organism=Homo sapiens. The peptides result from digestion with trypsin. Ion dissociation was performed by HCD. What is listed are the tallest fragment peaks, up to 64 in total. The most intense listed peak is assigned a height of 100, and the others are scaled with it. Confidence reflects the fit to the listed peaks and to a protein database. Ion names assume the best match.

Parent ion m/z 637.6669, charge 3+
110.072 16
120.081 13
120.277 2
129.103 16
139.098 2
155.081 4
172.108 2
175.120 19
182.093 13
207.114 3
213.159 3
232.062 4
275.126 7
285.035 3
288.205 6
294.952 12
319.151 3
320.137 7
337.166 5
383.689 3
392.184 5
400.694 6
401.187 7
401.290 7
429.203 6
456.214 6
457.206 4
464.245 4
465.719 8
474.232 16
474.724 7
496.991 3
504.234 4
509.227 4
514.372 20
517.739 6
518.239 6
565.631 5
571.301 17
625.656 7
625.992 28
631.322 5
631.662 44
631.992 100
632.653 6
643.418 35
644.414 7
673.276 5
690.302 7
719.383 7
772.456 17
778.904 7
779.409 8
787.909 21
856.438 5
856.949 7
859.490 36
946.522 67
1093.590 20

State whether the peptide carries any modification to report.
Yes, modified as follows: deamidation on Q11.

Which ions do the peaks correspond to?
631.992 is precursor-NH3^3, 946.522 is y8, 631.662 is precursor-H2O^3, 859.490 is y7, 643.418 is y5, 787.909 is y13^2, 514.372 is y4, 1093.590 is y9, 175.120 is y1, 772.456 is y6, 571.301 is y14^3, 474.232 is b8-H2O^2, 110.072 is imm H, 120.081 is imm F, 182.093 is b2-H2O, 779.409 is y13-NH3^2, 320.137 is b3-NH3, 719.383 is y12^2, 690.302 is b6, 401.187 is b7-NH3^2, 401.290 is y3, 778.904 is y13-H2O^2, 275.126 is int. HH, 474.724 is b8-NH3^2, 517.739 is b9-H2O^2, 518.239 is b9-NH3^2, 400.694 is b7-H2O^2, 456.214 is b4-H2O, 288.205 is y2, 337.166 is b3, 856.438 is y14^2, 673.276 is b6-NH3, 319.151 is b3-H2O, 172.108 is a2

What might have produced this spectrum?
QAHHTDKFSSQ(deam)ELILR (0.99)